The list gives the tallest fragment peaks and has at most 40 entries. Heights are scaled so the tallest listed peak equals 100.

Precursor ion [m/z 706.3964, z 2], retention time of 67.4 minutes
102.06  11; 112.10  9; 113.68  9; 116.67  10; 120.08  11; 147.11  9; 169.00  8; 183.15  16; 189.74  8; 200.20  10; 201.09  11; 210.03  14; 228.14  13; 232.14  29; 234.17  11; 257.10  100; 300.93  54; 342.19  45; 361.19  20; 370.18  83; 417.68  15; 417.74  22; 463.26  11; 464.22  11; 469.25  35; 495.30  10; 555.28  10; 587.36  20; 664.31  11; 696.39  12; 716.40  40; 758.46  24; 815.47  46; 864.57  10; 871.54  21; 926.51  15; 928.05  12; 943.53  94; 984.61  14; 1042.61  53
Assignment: (+27.99)-MPIVQVELLEGR (fairly high, 85%)
Mods: formylation on the N-terminus | Monoisotopic mass: 1410.7541 Da | Backbone bonds with an ion: 8 of 11 | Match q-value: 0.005 | Measured neutral mass: 1410.778 Da | Residues the ladder does not order: M1-P2, G11-R12
Peak identities: E immonium (102.06), VQ internal (228.14), y2 (232.14), b2 (257.10), a3 (342.19), y3 (361.19), b3 (370.18), y8-H2O^2 (463.26), b4 (469.25), y5 (587.36), b6 (696.39), y6 (716.40), y7 (815.47), y8-NH3 (926.51), y8 (943.53)

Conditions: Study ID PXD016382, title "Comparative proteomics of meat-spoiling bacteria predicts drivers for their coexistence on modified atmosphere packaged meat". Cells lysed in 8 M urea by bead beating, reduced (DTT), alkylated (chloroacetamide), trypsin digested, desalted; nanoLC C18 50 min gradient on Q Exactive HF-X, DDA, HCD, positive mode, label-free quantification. The peptides result from digestion with trypsin. Peptides were fragmented with HCD and the spectra were recorded on Q Exactive HF-X.